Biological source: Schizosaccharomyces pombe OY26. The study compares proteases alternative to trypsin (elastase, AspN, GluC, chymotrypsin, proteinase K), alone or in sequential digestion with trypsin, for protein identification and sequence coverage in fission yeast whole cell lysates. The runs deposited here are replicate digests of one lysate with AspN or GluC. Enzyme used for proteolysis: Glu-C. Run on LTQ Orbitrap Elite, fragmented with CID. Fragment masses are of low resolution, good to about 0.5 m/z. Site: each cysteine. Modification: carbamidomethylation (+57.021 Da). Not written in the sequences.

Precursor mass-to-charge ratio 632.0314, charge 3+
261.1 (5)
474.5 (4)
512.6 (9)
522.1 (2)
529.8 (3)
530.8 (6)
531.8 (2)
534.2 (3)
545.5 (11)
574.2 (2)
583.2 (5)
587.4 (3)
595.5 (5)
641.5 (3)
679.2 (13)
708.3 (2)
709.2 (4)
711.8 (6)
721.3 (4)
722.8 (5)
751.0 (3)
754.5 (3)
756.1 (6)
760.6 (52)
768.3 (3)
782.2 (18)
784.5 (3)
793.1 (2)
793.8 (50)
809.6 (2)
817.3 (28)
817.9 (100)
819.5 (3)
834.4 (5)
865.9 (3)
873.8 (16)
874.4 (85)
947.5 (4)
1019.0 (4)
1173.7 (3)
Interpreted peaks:
ion	m/z
y(2)	261.1
b(10)^2	530.8
b(15)^3	545.5
b(11)^2	587.4
b(13)^2	708.3
y(6)	721.3
b(14)^2	782.2
b(15)^2	817.9
b(8)	819.5
y(7)	834.4
b(16)^2	874.4
b(11)	1173.7
Best hit: VTHTPLGLQLIKNFAIE, probability 99%
Modified residues: none; Elemental formula: C88H144N22O24; Calculated monoisotopic mass: 1893.0724 Da; Backbone bonds with an ion: 7 of 16; Species: Schizosaccharomyces pombe; Order not fixed by the main ion series: V1-L8, Q9-L10, K12-N13